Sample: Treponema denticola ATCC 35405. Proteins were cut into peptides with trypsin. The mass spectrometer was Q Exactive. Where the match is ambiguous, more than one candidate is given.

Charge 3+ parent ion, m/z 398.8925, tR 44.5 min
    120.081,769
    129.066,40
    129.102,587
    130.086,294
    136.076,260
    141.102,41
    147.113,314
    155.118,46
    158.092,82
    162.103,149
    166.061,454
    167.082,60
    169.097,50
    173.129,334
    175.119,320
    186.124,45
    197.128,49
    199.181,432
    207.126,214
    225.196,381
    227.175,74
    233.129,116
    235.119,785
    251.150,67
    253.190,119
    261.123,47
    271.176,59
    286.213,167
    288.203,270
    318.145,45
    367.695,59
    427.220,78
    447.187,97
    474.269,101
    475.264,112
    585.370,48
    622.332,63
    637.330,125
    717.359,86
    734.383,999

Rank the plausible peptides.
ILPHPYGEIR, 99%

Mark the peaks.
136.076: Imm-Y, 158.092: y1-17, 175.119: y1, 199.181: a2, 227.175: b2, 271.176: y2-17, 288.203: y2, 318.145: internal-PYG, 367.695: y6(2+), 427.220: y7-18(2+), 447.187: internal-PYGE, 474.269: y4, 637.330: y5, 717.359: y6-17, 734.383: y6

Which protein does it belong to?
Oligopeptide/dipeptide ABC transporter, ATP-binding protein (TDE_0986, Q73P14), residues 58 to 67.

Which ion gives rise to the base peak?
The peak at m/z 734.383 belongs to y6, i.e. the last 6 residues (PYGEIR), charge 1+.

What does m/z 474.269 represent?
m/z 474.269 represents y4, namely the last 4 residues (GEIR), charge 1+.